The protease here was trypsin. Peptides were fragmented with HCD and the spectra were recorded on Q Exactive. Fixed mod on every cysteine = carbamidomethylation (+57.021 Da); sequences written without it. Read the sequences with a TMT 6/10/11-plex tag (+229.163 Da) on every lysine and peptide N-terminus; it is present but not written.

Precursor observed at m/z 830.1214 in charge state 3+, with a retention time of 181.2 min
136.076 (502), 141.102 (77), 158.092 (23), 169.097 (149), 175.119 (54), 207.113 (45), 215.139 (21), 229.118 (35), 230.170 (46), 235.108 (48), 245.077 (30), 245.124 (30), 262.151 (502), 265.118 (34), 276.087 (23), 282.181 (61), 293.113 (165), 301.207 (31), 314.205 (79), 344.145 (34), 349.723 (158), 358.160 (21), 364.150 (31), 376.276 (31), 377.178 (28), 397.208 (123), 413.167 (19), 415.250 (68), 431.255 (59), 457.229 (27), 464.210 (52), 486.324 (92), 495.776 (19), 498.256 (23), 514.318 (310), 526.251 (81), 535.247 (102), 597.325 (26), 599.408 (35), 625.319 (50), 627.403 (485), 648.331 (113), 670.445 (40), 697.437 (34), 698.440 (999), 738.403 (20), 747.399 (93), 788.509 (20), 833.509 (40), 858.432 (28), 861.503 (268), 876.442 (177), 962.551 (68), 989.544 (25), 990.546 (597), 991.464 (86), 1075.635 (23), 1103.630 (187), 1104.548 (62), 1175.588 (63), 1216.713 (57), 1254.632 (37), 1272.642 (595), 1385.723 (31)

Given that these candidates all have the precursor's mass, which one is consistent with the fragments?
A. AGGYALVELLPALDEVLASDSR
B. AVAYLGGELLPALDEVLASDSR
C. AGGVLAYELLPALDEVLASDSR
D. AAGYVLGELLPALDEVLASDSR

The answer is C.

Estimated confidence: 99%
Ion assignments:
* 136.076 = immonium Y
* 141.102 = internal PA-28
* 158.092 = y1-17
* 169.097 = internal PA
* 175.119 = y1
* 207.113 = internal AY-28
* 229.118 = internal LD
* 230.170 = intact tag
* 235.108 = internal AY
* 245.077 = internal DE
* 245.124 = y2-17
* 262.151 = y2
* 265.118 = internal YE-28
* 282.181 = internal LPA
* 293.113 = internal YE
* 301.207 = b1
* 344.145 = internal DEV
* 358.160 = internal LDE
* 364.150 = internal AYE
* 377.178 = y3
* 397.208 = internal PALD
* 415.250 = b3
* 457.229 = internal LDEV
* 464.210 = y4
* 486.324 = a4
* 514.318 = b4
* 526.251 = internal PALDE
* 535.247 = y5
* 599.408 = a5
* 625.319 = internal PALDEV
* 627.403 = b5
* 648.331 = y6
* 670.445 = a6
* 698.440 = b6
* 747.399 = y7
* 833.509 = a7
* 858.432 = y8-18
* 861.503 = b7
* 876.442 = y8
* 962.551 = a8
* 990.546 = b8
* 991.464 = y9
* 1075.635 = a9
* 1103.630 = b9
* 1104.548 = y10
* 1175.588 = y11
* 1216.713 = b10
* 1254.632 = y12-18
* 1272.642 = y12
* 1385.723 = y13